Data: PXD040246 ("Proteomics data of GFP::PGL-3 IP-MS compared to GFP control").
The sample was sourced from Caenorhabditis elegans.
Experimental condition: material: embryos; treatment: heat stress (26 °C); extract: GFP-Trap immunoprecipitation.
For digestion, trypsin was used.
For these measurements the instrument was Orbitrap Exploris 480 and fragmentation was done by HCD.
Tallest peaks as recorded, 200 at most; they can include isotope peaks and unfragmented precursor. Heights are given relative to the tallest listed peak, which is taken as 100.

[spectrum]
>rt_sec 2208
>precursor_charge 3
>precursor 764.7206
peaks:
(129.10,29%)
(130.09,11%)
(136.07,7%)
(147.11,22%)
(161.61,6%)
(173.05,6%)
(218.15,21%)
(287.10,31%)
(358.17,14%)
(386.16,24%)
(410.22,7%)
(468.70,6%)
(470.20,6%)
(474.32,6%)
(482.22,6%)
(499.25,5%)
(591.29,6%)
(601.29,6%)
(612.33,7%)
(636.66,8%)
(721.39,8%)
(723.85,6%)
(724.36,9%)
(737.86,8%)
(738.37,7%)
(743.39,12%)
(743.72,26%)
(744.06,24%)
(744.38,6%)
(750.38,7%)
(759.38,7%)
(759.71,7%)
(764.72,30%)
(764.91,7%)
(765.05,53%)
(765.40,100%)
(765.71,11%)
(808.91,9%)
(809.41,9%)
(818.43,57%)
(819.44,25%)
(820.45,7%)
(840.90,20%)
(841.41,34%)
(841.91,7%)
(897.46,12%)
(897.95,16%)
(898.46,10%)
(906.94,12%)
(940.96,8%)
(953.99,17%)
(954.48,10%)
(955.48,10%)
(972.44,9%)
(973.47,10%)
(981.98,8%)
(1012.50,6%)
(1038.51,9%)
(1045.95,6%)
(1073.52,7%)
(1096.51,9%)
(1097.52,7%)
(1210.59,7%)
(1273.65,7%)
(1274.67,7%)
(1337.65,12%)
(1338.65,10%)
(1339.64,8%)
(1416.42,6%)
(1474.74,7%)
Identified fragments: y(1) = 147.11, y(2) = 218.15, y(7) = 721.39, y(8) = 818.43, y(15) 2+ = 840.90, y(16) 2+ = 897.46, y(17) 2+ = 953.99, b(2) = 173.05, b(3) = 287.10, b(4) = 386.16, b(5) = 499.25, b(6) = 612.33, b(10) = 1096.51, b(12) = 1337.65, b(13) = 1474.74, b(13) 2+ = 737.86, b(20) 2+ = 1073.52, y(1)-H2O = 129.10, y(1)-NH3 = 130.09, b(5)-NH3 = 482.22, b(12)-CH4SO = 1273.65, b(17)-H2O 2+ = 906.94, b(18)-H2O 2+ = 972.44, a(4) = 358.17, parent-CH4SO 3+ = 743.39, b(13) 2+ iso1 = 738.37, parent-CH4SO 3+ iso1 = 743.72, parent-CH4SO 3+ iso2 = 744.06, y(8) iso1 = 819.44, y(8) iso2 = 820.45, y(15) 2+ iso1 = 841.41, y(15) 2+ iso2 = 841.91, y(16) 2+ iso1 = 897.95, y(16) 2+ iso2 = 898.46, y(17) 2+ iso1 = 954.48, b(10) iso1 = 1097.52, b(12) iso1 = 1338.65, b(12) iso2 = 1339.64
Putative peptide: DGNVLLHEM(+15.99)AIQHPTASMIAK
Confidence: almost certain, 99%
Runners-up: none close
Mods: oxidation on M9
Molecular formula: C98H162N28O31S2
Calculated monoisotopic mass: 2291.1402 Da
Bond coverage: 11 of 20
Protein match: T-complex protein 1 subunit zeta (cct-6, P46550)
Species: Caenorhabditis elegans